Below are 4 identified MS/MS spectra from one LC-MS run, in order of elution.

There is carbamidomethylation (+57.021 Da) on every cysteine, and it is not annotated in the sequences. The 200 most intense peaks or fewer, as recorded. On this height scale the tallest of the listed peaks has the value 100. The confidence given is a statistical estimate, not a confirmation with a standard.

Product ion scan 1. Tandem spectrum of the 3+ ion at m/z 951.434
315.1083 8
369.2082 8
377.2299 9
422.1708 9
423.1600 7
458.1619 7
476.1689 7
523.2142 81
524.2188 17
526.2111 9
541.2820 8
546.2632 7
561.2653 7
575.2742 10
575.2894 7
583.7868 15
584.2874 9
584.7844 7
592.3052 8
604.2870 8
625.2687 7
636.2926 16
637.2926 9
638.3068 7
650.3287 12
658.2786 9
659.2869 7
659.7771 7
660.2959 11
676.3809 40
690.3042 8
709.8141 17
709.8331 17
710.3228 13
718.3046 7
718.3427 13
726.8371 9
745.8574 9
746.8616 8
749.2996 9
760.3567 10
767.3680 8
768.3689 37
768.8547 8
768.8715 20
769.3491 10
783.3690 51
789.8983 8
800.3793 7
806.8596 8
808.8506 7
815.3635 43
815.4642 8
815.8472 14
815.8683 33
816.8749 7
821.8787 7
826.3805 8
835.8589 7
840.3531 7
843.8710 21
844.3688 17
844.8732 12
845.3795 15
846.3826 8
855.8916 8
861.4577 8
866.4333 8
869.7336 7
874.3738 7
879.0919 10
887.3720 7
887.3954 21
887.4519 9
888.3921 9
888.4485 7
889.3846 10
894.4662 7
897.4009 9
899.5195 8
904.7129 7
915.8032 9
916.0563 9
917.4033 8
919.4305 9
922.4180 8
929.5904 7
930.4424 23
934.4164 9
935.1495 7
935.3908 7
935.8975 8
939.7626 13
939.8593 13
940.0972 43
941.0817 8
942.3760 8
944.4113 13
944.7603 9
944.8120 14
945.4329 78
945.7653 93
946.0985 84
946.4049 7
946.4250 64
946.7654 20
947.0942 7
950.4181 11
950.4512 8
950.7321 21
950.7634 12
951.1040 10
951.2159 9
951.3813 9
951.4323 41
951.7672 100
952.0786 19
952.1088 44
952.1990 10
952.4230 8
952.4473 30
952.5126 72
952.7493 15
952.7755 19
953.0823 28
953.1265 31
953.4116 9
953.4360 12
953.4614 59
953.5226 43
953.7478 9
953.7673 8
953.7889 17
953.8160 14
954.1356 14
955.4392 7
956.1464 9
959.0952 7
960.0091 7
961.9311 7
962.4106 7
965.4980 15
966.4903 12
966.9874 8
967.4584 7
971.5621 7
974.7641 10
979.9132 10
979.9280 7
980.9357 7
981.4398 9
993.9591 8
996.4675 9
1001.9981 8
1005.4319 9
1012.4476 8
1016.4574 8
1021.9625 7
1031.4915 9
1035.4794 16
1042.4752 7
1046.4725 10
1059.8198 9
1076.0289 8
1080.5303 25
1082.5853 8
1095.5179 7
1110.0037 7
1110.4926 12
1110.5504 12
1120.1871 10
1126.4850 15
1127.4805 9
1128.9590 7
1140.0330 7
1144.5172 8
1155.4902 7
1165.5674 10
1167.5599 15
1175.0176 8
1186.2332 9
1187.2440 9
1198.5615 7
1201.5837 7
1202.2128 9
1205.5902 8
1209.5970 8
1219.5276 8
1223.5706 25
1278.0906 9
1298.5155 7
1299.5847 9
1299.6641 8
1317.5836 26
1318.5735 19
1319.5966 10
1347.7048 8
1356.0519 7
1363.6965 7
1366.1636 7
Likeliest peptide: HTGPGLLSMANSGPNTN[+0.9840]GSQFFLTCDK (prob. 90%); alternatively HTGPGLLSMANSGPNTNGSQ[+0.9840]FFLTCDK (prob. 5%)
Fragment ions (top candidate):
y3	422.1708
y4	523.2142
y4 iso1	524.2188
b12-17^2+	575.2742
b12^2+	583.7868
b12^2+ iso1	584.2874
b12^2+ iso2	584.7844
y5	636.2926
y5 iso1	637.2926
b7	676.3809
y12^2+	709.8141
b16^2+	768.3689
b16^2+ iso1	768.8715
y6	783.3690
y14-17^2+	806.8596
y14^2+	815.3635
y14^2+ iso1	815.8683
y15^2+	843.8710
y15^2+ iso1	844.3688
y15^2+ iso2	844.8732
y15^2+ iso3	845.3795
y16^2+	887.3954
b19-17^2+	889.3846
b9	894.4662
y7	930.4424
y17-18^2+	935.3908
y17-18^2+ iso1	935.8975
y17^2+	944.4113
precursor-18^3+	945.4329
precursor-18^3+ iso1	945.7653
precursor-18^3+ iso2	946.0985
precursor-18^3+ iso3	946.4250
precursor^3+	951.4323
precursor^3+ iso1	951.7672
precursor^3+ iso2	952.1088
precursor^3+ iso3	952.4473
b20-17^2+	953.4360
b20^2+	961.9311
b10	965.4980
y18^2+	979.9132
b21^2+	1035.4794
b23^2+	1165.5674
b13-18	1205.5902
b13	1223.5706
y11-18	1299.5847
y11	1317.5836

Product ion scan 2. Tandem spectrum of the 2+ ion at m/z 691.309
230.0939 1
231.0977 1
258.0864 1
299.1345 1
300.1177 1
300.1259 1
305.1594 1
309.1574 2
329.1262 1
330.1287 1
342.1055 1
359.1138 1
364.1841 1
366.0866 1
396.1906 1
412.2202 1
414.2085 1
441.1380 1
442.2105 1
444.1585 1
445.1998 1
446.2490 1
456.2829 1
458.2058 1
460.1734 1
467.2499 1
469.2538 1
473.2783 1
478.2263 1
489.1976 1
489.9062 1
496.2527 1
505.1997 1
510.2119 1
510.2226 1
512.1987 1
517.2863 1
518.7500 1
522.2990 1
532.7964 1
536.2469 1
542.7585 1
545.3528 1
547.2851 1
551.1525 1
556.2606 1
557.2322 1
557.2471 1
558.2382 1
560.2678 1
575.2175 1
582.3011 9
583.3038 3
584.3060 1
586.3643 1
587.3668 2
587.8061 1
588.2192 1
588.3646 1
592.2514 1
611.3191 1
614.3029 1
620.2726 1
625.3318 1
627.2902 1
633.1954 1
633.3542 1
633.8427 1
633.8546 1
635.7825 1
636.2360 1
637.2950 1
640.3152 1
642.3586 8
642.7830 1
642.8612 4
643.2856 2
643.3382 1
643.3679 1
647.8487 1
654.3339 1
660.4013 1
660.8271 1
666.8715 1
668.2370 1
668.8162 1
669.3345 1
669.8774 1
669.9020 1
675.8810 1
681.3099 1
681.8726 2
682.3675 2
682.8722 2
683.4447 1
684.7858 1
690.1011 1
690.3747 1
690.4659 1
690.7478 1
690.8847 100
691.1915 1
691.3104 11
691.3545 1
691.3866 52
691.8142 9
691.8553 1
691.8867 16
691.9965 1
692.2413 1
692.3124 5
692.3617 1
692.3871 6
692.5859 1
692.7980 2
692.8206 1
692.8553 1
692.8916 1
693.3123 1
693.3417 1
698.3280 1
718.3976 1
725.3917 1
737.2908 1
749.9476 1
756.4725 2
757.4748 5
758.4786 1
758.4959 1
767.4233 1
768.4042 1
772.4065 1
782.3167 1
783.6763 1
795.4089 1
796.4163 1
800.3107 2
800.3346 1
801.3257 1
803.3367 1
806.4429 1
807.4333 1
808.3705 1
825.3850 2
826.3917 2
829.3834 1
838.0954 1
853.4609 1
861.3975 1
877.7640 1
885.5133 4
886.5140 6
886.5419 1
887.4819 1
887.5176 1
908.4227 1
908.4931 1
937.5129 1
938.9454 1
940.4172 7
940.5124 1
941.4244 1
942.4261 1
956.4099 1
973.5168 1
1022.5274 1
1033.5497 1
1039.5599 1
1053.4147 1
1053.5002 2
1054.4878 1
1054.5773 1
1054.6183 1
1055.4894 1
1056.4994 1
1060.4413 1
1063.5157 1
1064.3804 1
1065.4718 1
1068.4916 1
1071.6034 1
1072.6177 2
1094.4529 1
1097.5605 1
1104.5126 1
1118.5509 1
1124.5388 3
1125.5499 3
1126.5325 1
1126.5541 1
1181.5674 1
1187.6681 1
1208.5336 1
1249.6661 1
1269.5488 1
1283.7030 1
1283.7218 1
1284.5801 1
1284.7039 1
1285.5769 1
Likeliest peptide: PCAIDQDPYFR (prob. 99%)
Fragment ions:
a2	230.0939
b2	258.0864
y2-17	305.1594
b3	329.1262
b4	442.2105
b5	557.2322
y4	582.3011
y4 iso1	583.3038
y4 iso2	584.3060
y10^2+	642.7830
precursor^2+	691.3104
precursor^2+ iso1	691.8142
b7-18	782.3167
b7	800.3346
y6-17	808.3705
y6	825.3850
y6 iso1	826.3917
y7	940.4172
y7 iso1	941.4244
y7 iso2	942.4261
y8	1053.5002
b9	1060.4413
y9	1124.5388
y9 iso1	1125.5499
y9 iso2	1126.5541
y10	1284.5801
y10 iso1	1285.5769

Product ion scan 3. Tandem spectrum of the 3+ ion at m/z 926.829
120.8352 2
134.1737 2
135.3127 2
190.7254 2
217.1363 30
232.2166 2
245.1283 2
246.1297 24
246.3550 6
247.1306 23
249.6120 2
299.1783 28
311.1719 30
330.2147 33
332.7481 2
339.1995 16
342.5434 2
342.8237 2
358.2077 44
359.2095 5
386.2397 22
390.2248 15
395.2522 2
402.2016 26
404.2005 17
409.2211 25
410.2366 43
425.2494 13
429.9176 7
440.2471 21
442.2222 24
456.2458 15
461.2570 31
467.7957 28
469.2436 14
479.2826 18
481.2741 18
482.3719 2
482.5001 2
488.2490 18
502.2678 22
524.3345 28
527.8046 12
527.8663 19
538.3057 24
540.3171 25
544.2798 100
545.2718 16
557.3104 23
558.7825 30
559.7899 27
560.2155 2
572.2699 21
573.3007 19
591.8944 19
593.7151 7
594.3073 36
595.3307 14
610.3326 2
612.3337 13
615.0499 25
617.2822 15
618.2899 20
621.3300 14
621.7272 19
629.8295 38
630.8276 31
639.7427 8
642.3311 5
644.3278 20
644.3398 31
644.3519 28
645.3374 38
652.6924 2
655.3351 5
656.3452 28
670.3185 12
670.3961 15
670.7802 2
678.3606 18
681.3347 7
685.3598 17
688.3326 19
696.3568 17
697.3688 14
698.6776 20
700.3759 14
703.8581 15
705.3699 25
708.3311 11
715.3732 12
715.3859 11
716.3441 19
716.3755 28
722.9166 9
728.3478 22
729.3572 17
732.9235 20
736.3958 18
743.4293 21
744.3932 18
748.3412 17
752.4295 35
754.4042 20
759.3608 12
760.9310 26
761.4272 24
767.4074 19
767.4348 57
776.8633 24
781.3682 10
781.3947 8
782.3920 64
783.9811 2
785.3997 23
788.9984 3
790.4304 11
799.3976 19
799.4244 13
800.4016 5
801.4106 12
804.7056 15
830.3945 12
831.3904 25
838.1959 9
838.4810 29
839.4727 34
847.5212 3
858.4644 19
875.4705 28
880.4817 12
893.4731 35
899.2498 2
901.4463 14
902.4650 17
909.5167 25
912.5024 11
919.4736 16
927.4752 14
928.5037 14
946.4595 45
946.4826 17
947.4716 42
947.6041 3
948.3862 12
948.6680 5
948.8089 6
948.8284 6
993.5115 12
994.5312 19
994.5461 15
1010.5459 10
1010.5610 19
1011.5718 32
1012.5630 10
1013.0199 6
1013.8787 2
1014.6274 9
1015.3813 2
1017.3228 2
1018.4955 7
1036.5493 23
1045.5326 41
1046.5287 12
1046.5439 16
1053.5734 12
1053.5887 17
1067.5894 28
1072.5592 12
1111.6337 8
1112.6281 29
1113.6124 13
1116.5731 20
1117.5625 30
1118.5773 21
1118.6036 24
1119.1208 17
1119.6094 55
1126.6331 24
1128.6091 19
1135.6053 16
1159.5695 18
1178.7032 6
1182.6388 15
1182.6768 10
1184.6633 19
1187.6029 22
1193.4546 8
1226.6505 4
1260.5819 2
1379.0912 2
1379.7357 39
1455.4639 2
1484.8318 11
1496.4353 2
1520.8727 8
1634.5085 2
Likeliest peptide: [+26.0157]-AFLADPSAFVAAAPVAAATTAAPAAAAAPAK (prob. 90%)
Fragment ions:
a2	217.1363
b2	245.1283
internal AAAP	311.1719
a3	330.2147
internal AAPV	339.1995
b3	358.2077
b3 iso1	359.2095
y4	386.2397
internal PVAAA	410.2366
y5-17	440.2471
internal PSAFV	502.2678
b5	544.2798
internal PSAFVA	573.3007
y8	670.3961
b7	728.3478
b7 iso1	729.3572
y18^2+	760.9310
y18^2+ iso1	761.4272
y9	767.4348
b8-18	781.3947
b8	799.3976
b8 iso1	800.4016
y10	838.4810
y21-18^2+	858.4644
y11	909.5167
b9	946.4595
y12	1010.5610
b10	1045.5326
b10 iso1	1046.5287
b10 iso1	1046.5439
b11	1116.5731
y14	1182.6388
b12	1187.6029

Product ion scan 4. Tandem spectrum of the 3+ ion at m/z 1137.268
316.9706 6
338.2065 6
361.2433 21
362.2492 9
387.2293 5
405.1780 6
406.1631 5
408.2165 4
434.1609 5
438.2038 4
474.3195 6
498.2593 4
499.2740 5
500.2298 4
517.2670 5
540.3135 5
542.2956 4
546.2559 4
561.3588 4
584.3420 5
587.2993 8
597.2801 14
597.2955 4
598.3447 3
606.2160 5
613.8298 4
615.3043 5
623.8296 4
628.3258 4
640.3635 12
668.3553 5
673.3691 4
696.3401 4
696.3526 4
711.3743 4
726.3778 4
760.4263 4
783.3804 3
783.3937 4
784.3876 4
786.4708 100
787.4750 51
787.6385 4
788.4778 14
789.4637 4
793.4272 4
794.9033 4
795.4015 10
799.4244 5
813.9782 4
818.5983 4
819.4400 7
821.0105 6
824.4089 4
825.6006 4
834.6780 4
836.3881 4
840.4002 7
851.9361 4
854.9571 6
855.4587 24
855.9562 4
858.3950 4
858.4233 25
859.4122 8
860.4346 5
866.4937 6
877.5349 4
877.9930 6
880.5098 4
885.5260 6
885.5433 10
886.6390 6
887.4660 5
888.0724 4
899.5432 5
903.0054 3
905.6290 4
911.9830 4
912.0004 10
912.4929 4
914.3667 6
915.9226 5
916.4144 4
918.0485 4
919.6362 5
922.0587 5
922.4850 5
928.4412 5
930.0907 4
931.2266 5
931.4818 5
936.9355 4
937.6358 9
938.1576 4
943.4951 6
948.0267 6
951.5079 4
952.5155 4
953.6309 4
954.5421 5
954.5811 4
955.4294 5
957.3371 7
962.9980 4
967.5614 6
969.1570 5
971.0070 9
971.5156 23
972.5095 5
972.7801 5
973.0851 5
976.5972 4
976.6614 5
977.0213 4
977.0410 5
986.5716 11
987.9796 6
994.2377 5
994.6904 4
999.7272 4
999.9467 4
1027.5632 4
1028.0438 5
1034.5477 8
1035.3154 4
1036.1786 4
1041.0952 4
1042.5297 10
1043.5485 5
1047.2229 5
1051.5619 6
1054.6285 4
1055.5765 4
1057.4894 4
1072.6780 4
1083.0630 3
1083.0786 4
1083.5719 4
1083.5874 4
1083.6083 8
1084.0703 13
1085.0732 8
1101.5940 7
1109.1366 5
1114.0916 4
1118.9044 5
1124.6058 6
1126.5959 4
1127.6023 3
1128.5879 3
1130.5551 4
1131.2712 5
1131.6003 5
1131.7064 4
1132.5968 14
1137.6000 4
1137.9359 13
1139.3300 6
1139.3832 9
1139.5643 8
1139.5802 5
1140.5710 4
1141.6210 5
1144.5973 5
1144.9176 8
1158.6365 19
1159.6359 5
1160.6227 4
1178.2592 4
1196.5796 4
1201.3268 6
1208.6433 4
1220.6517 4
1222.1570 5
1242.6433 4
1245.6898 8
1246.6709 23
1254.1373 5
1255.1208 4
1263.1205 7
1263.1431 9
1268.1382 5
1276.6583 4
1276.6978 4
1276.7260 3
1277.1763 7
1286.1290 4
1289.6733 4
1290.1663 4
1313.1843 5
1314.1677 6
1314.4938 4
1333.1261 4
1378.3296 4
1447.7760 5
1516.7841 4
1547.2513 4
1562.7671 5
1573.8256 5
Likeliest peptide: EATTLAN[+0.9840]GVLASLNLPAAIEDVSGDTVPQSILTK (prob. 85%); alternatively other (prob. 15%)
Fragment ions:
y3	361.2433
y3 iso1	362.2492
y4	474.3195
b5-18	498.2593
y10-18^2+	542.2956
y5	561.3588
b6	587.2993
internal PQSILT	640.3635
y7	786.4708
y7 iso1	787.4750
y7 iso2	788.4778
y15^2+	794.9033
b9-18	840.4002
b9	858.4233
y8	885.5433
y18^2+	922.4850
y19^2+	971.0070
b10	971.5156
y9	986.5716
y20^2+	1027.5632
b11	1042.5297
y10-18	1083.6083
y10	1101.5940
precursor-18^3+	1131.2712
precursor-18^3+ iso1	1131.6003
y22-17^2+	1132.5968
y11-17	1141.6210
y11	1158.6365
y11 iso1	1159.6359
b13	1242.6433
y12	1245.6898
y25^2+	1276.6978
y29^2+	1447.7760

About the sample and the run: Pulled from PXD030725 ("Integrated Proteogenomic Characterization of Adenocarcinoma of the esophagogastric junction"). The biological material was derived from Homo sapiens. The sample: material: esophagogastric junction tissue. The protease here was trypsin. What were the spectra measured on? autoflex.